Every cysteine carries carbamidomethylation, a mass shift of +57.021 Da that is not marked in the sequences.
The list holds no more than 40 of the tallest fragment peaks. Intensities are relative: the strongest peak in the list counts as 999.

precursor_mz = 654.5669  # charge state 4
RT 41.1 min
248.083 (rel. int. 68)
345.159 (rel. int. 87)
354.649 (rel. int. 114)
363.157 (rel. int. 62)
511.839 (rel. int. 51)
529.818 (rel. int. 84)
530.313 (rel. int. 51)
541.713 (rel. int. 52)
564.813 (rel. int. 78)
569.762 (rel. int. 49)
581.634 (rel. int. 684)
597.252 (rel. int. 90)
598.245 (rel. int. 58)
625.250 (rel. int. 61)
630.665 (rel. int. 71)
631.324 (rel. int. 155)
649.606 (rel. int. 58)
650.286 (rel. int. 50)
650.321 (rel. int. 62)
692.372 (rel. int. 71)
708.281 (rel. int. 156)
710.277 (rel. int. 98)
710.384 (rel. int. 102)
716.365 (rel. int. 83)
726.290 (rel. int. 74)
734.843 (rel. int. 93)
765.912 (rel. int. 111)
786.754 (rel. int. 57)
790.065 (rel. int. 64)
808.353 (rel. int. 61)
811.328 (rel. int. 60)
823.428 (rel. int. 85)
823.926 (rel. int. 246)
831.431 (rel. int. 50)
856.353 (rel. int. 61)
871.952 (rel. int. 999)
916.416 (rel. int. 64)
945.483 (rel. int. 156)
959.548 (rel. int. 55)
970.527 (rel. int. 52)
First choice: TMMNFTFPDVEDEVWKEQLKK - 0.90
Calculated mass: 2614.2447 Da | Error: -2.4 ppm | Measured neutral mass: 2614.238 Da
Fragment ions: y8^2+ 529.82 | y11^2+ 716.37 | y12^2+ 765.91 | y13^2+ 823.43 | y14^2+ 871.95 | y14^3+ 581.63 | y15^2+ 945.48 | y15^3+ 630.67 | b5 625.25 | b6 726.29 | b6-18 708.28 | b7-17 856.35 | a5 597.25 | prec-17^4+ 650.32

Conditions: The sample was prepared from Flavobacterium sp. F52. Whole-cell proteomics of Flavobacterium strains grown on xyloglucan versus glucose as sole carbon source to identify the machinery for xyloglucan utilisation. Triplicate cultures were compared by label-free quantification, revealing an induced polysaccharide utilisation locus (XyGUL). Sample conditions: strain: DSM2064 (UW101); material: whole cells; medium: minimal A medium with xyloglucan. Proteins were proteolysed with trypsin. Data were collected on Orbitrap Fusion.